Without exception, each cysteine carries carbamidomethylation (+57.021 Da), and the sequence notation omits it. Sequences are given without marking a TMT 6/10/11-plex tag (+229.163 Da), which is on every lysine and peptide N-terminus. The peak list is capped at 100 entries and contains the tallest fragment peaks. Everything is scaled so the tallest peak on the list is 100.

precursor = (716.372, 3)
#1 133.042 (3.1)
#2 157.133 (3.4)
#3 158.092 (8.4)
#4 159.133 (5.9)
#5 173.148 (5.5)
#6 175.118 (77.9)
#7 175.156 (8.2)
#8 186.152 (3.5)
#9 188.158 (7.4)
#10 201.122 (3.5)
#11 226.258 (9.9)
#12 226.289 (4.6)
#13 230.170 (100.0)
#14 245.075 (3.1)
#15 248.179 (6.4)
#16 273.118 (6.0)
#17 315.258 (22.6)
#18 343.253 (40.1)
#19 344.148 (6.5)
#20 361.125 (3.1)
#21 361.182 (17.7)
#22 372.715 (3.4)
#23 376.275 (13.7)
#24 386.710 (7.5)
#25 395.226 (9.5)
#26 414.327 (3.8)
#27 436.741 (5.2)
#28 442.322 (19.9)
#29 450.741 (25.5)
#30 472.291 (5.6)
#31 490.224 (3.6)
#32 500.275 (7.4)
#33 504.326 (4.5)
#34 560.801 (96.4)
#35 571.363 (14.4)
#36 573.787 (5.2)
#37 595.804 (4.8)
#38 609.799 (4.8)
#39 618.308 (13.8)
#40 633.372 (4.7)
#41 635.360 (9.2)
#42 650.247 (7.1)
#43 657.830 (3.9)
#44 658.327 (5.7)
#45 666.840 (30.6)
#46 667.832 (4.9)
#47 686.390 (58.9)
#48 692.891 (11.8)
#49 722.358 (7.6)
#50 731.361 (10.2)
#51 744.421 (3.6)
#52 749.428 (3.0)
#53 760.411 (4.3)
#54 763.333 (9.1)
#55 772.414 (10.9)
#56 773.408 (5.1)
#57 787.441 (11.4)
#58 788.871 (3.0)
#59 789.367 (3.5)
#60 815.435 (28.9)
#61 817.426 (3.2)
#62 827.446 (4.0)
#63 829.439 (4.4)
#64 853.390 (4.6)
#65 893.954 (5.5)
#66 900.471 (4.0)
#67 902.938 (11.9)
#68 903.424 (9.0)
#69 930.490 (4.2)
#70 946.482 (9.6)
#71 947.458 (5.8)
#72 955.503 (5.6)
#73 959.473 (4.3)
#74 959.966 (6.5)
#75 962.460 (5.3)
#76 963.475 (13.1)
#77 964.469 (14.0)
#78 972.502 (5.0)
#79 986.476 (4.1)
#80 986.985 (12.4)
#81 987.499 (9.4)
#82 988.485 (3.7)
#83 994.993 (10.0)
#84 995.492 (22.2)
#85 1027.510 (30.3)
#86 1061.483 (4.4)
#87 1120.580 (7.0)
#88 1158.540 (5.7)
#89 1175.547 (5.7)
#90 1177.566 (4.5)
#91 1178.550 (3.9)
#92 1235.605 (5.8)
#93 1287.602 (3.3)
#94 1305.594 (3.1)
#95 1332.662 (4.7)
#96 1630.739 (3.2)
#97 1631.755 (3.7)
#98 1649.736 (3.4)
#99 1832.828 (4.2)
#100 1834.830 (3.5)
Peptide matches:
* IVEDEPN[+0.9840]KICEADR, probability 0.99
PTMs: deamidation on N7
Matched intensity: 65%
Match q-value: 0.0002
Taxon: Homo sapiens
Neutral mass: 2146.094 Da
Peak labels: {"133.042": "immonium C(cam)", "158.092": "y1-NH3", "175.118": "y1", "230.170": "tag ion", "245.075": "int ED", "273.118": "y2-NH3", "315.258": "a1", "343.253": "b1", "361.182": "y3", "414.327": "a2", "442.322": "b2", "490.224": "y4", "560.801": "y7^2", "571.363": "b3", "609.799": "y8-NH3^2", "618.308": "y8^2", "650.247": "y5", "657.830": "y9-H2O^2", "658.327": "y9-NH3^2", "666.840": "y9^2", "686.390": "b4", "692.891": "b8^2", "722.358": "y10-H2O^2", "731.361": "y10^2", "749.428": "b9^2", "763.333": "y6", "787.441": "a5", "788.871": "y11^2", "789.367": "y11^2 M+1", "815.435": "b5", "829.439": "b10^2", "853.390": "y12^2", "893.954": "b11^2", "902.938": "y13^2", "972.502": "int PN[+0.9840]KICE", "986.985": "b13^2", "1027.510": "b7", "1120.580": "y7", "1235.605": "y8", "1332.662": "y9"}

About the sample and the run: This sample is of Homo sapiens origin. Conditions of this sample: strain: SaOS-2; material: osteosarcoma cells; tmt mix: MST4 overexpression and empty vector control, three replicates each. Digested with trypsin. Recorded with HCD fragmentation (instrument: Orbitrap Fusion).